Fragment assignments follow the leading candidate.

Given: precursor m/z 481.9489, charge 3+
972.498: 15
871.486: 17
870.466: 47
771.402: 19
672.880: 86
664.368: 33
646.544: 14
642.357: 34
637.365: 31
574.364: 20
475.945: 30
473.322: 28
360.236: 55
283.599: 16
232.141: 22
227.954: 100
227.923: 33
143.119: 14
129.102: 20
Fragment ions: 232.141 [y2+ +GR]; 360.236 [y3+ +K]; 473.322 [y4+ +L]; 574.364 [y5+ +T]; 637.365 [y11++]; 672.880 [y12++ +A]; 642.357 [b6+]; 870.466 [b8+ +LD]; 664.368 [y12-NH3++]; 143.119 [a2+]; 475.945 [precursor-H2O+++]
Potential peptides: {"VALRSDLDTLKGR": "confident"}
Modified residues: none; Share of listed intensity explained: 63%; Bonds covered: 7 of 12; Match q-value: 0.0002; Organism: Mus musculus; Observed mass: 1442.825 Da; Residues the ladder does not order: L3-D6, L7-D8, G12-R13

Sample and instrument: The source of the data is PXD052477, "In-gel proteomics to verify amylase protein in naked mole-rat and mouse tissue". The study covers Mus musculus and Heterocephalus glaber. Protease used: trypsin. Acquisition: HCD on Orbitrap Exploris 480.